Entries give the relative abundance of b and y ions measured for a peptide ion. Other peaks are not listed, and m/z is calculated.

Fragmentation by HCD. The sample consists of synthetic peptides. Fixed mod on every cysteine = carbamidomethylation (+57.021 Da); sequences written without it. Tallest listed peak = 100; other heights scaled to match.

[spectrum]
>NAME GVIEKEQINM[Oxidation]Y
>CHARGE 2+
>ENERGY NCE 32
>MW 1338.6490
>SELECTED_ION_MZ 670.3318
(157.097, 60) <b2>;(182.081, 23) <y1>;(270.181, 60) <b3>;(329.117, 100) <y2>;
(399.224, 31) <b4>;(443.159, 66) <y3>;(527.319, 12) <b5>;(556.244, 12) <y4>;
(579.795, 26) <b10^2>;(656.361, 48) <b6>;(784.420, 83) <b7>;(897.504, 50) <b8>;
(941.440, 34) <y7>;(1011.547, 27) <b9>;(1070.482, 45) <y8>;(1183.566, 18) <y9>

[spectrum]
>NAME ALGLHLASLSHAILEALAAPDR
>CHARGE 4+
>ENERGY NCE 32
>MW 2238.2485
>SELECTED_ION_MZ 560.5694
(175.119, 22) <y1>;(185.128, 7) <b2>;(194.103, 24) <y3^2>;(229.622, 6) <y4^2>;
(242.150, 3) <b3>;(265.140, 2) <y5^2>;(290.146, 4) <y2>;(321.682, 2) <y6^2>;
(355.234, 1) <b4>;(387.199, 77) <y3>;(391.224, 1) <b12^3>;(428.919, 1) <b13^3>;
(458.236, 55) <y4>;(466.614, 1) <b14^3>;(492.293, 4) <b5>;(509.628, 1) <b15^3>;
(529.273, 100) <y5>;(533.307, 1) <b16^3>;(550.814, 18) <b11^2>;(586.333, 63) <b12^2>;
(605.377, 4) <b6>;(642.357, 9) <y6>;(642.875, 52) <b13^2>;(676.414, 3) <b7>;
(699.417, 31) <b14^2>;(713.394, 3) <y7>;(763.446, 1) <b8>;(763.938, 74) <b15^2>;
(799.457, 67) <b16^2>;(817.947, 1) <y16^2>;(855.999, 4) <b17^2>;(876.530, 1) <b9>;
(891.517, 1) <b18^2>;(955.521, 1) <y9>;(963.562, 2) <b10>;(1100.621, 2) <b11>;
(1171.658, 2) <b12>;(1284.742, 3) <b13>;(1397.826, 1) <b14>;(1526.869, 1) <b15>

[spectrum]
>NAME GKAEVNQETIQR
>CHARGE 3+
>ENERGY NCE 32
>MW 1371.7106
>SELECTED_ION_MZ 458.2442
(152.092, 1) <y2^2>;(175.119, 21) <y1>;(186.124, 18) <b2>;(193.605, 1) <b4^2>;
(208.634, 3) <y3^2>;(243.140, 1) <b5^2>;(257.161, 5) <b3>;(259.158, 1) <y4^2>;
(300.161, 10) <b6^2>;(303.178, 41) <y2>;(364.190, 3) <b7^2>;(386.203, 19) <b4>;
(387.709, 1) <y6^2>;(416.262, 42) <y3>;(428.712, 1) <b8^2>;(479.235, 1) <b9^2>;
(485.272, 21) <b5>;(517.309, 100) <y4>;(599.315, 9) <b6>;(646.352, 33) <y5>;
(727.373, 6) <b7>;(774.410, 6) <y6>;(856.416, 1) <b8>;(888.453, 1) <y7>;
(957.464, 1) <b9>;(987.522, 1) <y8>

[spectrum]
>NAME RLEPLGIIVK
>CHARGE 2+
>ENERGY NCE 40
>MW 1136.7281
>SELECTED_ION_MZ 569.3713
(147.113, 46) <y1>;(246.181, 34) <y2>;(270.192, 2) <b2>;(305.190, 2) <b5^2>;
(333.700, 4) <b6^2>;(359.265, 6) <y3>;(390.242, 2) <b7^2>;(399.235, 15) <b3>;
(446.784, 1) <b8^2>;(472.349, 1) <y4>;(496.288, 4) <b4>;(529.371, 1) <y5>;
(609.372, 5) <b5>;(666.393, 97) <b6>;(739.508, 2) <y7>;(779.477, 100) <b7>;
(868.550, 1) <y8>;(892.561, 42) <b8>;(981.634, 1) <y9>;(991.630, 8) <b9>

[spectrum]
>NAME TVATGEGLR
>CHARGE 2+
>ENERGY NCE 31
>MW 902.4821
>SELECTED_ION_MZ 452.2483
(175.119, 8) <y1>;(201.123, 32) <b2>;(272.160, 5) <b3>;(316.672, 1) <y6^2>;
(345.224, 6) <y3>;(352.190, 1) <y7^2>;(474.267, 1) <y4>;(531.289, 14) <y5>;
(632.336, 23) <y6>;(703.373, 100) <y7>;(802.442, 3) <y8>

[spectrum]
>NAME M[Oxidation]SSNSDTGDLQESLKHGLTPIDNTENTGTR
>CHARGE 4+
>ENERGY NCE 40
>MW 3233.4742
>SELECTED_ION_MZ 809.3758
(175.119, 69) <y1>;(235.075, 78) <b2>;(276.167, 8) <y2>;(333.188, 29) <y3>;
(339.164, 13) <y6^2>;(434.236, 30) <y4>;(548.279, 100) <y5>;(609.291, 11) <y11^2>;
(638.209, 13) <b6>;(677.321, 64) <y6>;(778.369, 41) <y7>;(813.398, 11) <y15^2>;
(866.432, 14) <y24^3>;(892.412, 88) <y8>;(911.305, 14) <b9>;(977.503, 13) <y18^2>;
(1007.439, 96) <y9>;(1009.460, 10) <b19^2>;(1120.523, 22) <y10>;(1217.576, 58) <y11>;
(1318.623, 14) <y12>;(1488.729, 13) <y14>